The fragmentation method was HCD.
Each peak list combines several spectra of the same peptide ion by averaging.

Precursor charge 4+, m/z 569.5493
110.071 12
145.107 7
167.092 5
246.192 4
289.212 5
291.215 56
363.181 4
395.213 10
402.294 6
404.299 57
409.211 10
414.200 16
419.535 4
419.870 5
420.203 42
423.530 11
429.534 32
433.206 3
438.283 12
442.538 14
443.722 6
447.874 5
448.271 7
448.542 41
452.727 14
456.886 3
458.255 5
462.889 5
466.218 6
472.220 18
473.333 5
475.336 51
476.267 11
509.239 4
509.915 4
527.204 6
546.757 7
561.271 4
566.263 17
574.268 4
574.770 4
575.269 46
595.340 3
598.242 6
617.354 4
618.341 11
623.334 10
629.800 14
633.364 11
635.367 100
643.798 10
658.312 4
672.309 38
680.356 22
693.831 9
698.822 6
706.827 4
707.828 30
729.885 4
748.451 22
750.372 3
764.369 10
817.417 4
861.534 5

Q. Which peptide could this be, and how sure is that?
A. {"[iTRAQ4plex]-MSIFGHSMGGHGALIC[Carbamidomethyl]ALK[iTRAQ4plex]": "very high, 99%"}

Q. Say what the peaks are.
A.
| m/z | ion |
|---|---|
| 635.367 | y4 |
| 404.299 | y2 |
| 291.215 | y1 |
| 475.336 | y3 |
| 575.269 | b10^2 |
| 448.542 | b12^3 |
| 672.309 | b12^2 |
| 429.534 | b11^3 |
| 707.828 | b13^2 |
| 748.451 | y5 |
| 680.356 | b5 |
| 472.220 | b13^3 |
| 566.263 | b10-H2O^2 |
| 452.727 | b7^2 |
| 110.071 | H immonium |
| 476.267 | b3 |
| 618.341 | y4-NH3 |
| 409.211 | b6^2 |
| 764.369 | b14^2 |
| 643.798 | b11^2 |
| 623.334 | b4 |
| 448.271 | a3 |
| 145.107 | intact tag |
| 546.757 | b9^2 |
| 698.822 | b13-H2O^2 |
| 443.722 | b7-H2O^2 |
| 458.255 | b3-H2O |
| 861.534 | y6 |
| 509.239 | b8-H2O^2 |
| 817.417 | b6 |
| 617.354 | y4-H2O |
| 509.915 | b14^3 |
| 363.181 | b2 |
| 729.885 | y13^2 |
| 595.340 | a4 |